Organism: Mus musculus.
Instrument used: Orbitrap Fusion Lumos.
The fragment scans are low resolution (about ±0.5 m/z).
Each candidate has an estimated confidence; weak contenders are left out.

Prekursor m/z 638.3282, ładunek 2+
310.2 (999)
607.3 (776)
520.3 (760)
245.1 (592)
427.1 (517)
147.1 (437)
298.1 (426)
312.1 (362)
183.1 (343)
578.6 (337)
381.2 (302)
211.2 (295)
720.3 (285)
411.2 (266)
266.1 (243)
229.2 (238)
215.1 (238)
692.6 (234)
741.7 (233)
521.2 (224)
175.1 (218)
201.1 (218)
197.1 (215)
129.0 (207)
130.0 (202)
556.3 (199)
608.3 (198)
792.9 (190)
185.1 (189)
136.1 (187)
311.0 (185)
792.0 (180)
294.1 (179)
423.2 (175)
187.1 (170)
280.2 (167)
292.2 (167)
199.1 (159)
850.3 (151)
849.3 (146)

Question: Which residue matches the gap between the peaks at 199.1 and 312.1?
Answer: A gap of 113.0 fits leucine or isoleucine (L/I), residue mass 113.1.

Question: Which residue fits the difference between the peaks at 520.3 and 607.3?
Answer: The observed gap, 87.0, agrees with the residue mass of serine (S), 87.0.

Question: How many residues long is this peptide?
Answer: It contains 11 residues.

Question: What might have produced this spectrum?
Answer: (-17.03)-QSLDELSPIYK
ID confidence: 0.99

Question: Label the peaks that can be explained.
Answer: 129.0 is y(1)-H2O, 136.1 is imm(Y), 147.1 is y(1), 199.1 is b(2), 292.2 is y(2)-H2O, 294.1 is b(3)-H2O, 310.2 is y(2), 312.1 is b(3), 423.2 is y(3), 427.1 is b(4), 520.3 is y(4), 521.2 is y(4) 13C, 556.3 is b(5), 607.3 is y(5), 608.3 is y(5) 13C, 720.3 is y(6), 849.3 is y(7)

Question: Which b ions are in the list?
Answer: b2, b3, b4 and b5.

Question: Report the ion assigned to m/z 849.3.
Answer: You are looking at y(7) at m/z 849.3, which corresponds to the last 7 residues (ELSPIYK), charge 1+.